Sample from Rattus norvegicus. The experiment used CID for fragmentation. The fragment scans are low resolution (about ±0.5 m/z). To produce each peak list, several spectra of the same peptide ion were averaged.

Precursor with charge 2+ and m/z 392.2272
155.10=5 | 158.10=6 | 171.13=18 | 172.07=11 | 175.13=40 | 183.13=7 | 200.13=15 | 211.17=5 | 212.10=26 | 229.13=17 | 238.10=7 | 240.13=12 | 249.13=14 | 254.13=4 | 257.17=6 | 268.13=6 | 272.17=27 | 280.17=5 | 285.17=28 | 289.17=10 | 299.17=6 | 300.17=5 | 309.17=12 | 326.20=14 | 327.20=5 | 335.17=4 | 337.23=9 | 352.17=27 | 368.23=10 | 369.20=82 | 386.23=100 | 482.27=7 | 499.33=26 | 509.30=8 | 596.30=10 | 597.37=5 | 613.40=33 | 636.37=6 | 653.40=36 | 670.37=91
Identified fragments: y1-NH3+ 158.10, b2+ 171.13, y1+ 175.13, a3+ 257.17, b3-NH3+ 268.13, y2-NH3+ 272.17, b3+ 285.17, y2+ 289.17, y3-H2O+ 368.23, y3-NH3+ 369.20, y3+ 386.23, y4-NH3+ 482.27, y4+ 499.33, y5-NH3+ 596.30, y5-NH3+ isotope 597.37, y5+ 613.40, y6-NH3+ 653.40, y6+ 670.37
Assignment: LGNLPNR
How sure: 0.99
Alternatives: none close
PTMs: none; Formula: C33H58N12O10; Theoretical neutral mass: 782.4399 Da; Explained intensity: 71%; Backbone bonds with an ion: 6 of 6; Species: Rattus norvegicus; Order not shown by the fragments: none